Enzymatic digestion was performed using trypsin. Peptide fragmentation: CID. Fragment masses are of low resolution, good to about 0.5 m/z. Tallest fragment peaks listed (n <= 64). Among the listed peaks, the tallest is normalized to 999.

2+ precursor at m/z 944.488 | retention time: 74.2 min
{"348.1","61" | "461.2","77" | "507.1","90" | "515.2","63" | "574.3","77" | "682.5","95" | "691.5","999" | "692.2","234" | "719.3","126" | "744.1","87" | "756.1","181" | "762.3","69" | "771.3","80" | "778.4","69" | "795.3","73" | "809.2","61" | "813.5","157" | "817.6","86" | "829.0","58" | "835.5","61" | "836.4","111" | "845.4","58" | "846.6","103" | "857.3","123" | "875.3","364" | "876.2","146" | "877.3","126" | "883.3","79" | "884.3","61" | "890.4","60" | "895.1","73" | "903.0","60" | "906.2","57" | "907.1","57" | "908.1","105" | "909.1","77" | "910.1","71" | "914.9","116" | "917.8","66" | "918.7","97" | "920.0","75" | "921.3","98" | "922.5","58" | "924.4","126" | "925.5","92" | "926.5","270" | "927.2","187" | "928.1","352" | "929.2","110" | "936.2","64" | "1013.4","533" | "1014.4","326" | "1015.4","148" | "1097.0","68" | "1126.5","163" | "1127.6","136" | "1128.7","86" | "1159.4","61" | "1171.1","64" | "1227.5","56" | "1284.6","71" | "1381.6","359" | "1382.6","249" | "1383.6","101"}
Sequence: DFDEPGTLAPTGLLLGGSK (high)
PTMs: none
Formula: C84H134N20O29
Calculated monoisotopic mass: 1886.9626 Da
Explained intensity: 54%
Backbone bonds with an ion: 11 of 18
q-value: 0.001
Order not fixed by the main ion series: D1-F2, A9-P10, T11-L13, G16-K19
Marked peaks: y(4) at 348.1, y(5) at 461.2, b(4) at 507.1, y(6) at 574.3, y(15)-H2O^2 at 682.5, y(15)^2 at 691.5, b(7)-H2O or y(8) at 744.1, y(16)^2 at 756.1, b(7) at 762.3, y(17)^2 at 813.5, y(9) at 845.4, b(8)-H2O at 857.3, b(8) at 875.3, b(8) isotope at 876.2, y(10)-H2O at 924.4, y(10)-H2O isotope at 925.5, y(11) at 1013.4, y(11) isotope at 1014.4, y(12) at 1126.5, y(12) isotope at 1127.6, y(13) at 1227.5, y(14) at 1284.6, y(15) at 1381.6, y(15) isotope at 1382.6